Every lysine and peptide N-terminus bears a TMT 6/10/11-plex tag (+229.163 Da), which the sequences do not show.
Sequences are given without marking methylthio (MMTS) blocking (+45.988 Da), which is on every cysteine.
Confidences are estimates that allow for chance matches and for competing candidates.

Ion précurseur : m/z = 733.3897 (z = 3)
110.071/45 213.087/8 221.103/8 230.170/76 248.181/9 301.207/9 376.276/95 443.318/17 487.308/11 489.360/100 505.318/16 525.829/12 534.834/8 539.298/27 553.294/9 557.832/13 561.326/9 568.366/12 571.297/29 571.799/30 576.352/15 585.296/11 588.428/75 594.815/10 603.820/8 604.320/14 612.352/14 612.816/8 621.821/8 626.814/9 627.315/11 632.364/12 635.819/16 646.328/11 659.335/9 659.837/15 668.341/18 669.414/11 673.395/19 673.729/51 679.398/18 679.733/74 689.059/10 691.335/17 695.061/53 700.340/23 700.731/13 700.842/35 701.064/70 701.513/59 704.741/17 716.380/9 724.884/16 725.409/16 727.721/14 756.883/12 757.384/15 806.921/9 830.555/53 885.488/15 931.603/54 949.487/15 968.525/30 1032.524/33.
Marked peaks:
y1+	376.276
y2+	489.360
y3+	588.428
y4+	701.513
y5+	830.555
y6+	931.603
y7++	534.834
b1+	301.207
b3+	561.326
b4+	632.364
b7+	949.487
y7-H2O++	525.829
y8-H3PO4++	576.352
b4-CH4SO+	568.366
b5-CH4SO+	669.414
b7-CH4SO+	885.488
b8-H3PO4+	1032.524
b9-H3PO4++	585.296
b10-H3PO4++	635.819
b11-H3PO4++	700.340
b12-H3PO4++	756.883
prec-H3PO4+++	700.731
prec-NH3+++	727.721
H immonium	110.071
intact tag	230.170
b11-H3PO4++ isotope	700.842
b12-H3PO4++ isotope	757.384
Hits:
* AM(ox)IATSET(ph)HTELVIK: medium, 80%
* AM(ox)IAT(ph)SETHTELVIK: very low, 10%
* AM(ox)IATS(ph)ETHTELVIK: very low, 5%
The peaks do not settle the modification site.
Protein: Titin (Ttn, A2ASS6)

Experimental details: The specimen is from Mus musculus. Experimental condition: strain: C57BL/6J; material: quadriceps muscle; extract: TiO2 phosphopeptide enrichment (acetyl-lysine flow-through); sex: male; mixed groups: young, aged, aged + Corylin, pooled reference. The enzyme used for digestion was trypsin. Source instrument: Orbitrap Fusion Lumos.